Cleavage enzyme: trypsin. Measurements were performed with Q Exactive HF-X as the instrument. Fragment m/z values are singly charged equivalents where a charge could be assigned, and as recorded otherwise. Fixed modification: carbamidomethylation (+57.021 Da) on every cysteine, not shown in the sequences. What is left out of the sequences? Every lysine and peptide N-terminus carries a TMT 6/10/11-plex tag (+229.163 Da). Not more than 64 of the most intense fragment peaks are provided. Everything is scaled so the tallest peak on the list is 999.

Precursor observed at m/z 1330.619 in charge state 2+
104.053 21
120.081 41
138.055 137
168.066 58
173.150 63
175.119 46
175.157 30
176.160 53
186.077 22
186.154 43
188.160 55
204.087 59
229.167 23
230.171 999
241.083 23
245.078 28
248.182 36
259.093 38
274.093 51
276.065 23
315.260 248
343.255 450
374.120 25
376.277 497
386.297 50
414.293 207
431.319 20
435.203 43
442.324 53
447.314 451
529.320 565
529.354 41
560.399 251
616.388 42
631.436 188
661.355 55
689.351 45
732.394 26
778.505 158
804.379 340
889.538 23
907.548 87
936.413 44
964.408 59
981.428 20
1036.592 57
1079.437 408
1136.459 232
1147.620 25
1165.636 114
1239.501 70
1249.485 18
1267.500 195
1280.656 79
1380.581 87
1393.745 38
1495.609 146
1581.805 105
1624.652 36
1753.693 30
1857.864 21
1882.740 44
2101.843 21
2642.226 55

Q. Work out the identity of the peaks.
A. 104.053: imm. M, 120.081: imm. F, 230.171: tag ion, 241.083: int. EE-H2O, 245.078: int. DE, 259.093: int. EE, 276.065: int. DC, 315.260: a1, 343.255: b1, 374.120: int. DEE, 376.277: y1, 386.297: a2, 414.293: b2, 447.314: y2, 529.320: b3, 560.399: y3, 631.436: y4, 661.355: a4, 689.351: b4, 778.505: y5, 804.379: b5, 889.538: y6-H2O, 907.548: y6, 936.413: a6, 964.408: b6, 1036.592: y7, 1079.437: b7, 1136.459: b8, 1147.620: y8-H2O, 1165.636: y8, 1239.501: a9, 1249.485: b9-H2O, 1267.500: b9, 1280.656: y9, 1380.581: b10, 1393.745: y10, 1495.609: b11, 1581.805: y12, 1624.652: b12, 1753.693: b13, 1882.740: b14

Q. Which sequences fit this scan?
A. LADCDCDGMLDEEEFALAK
Chance of being right: 99%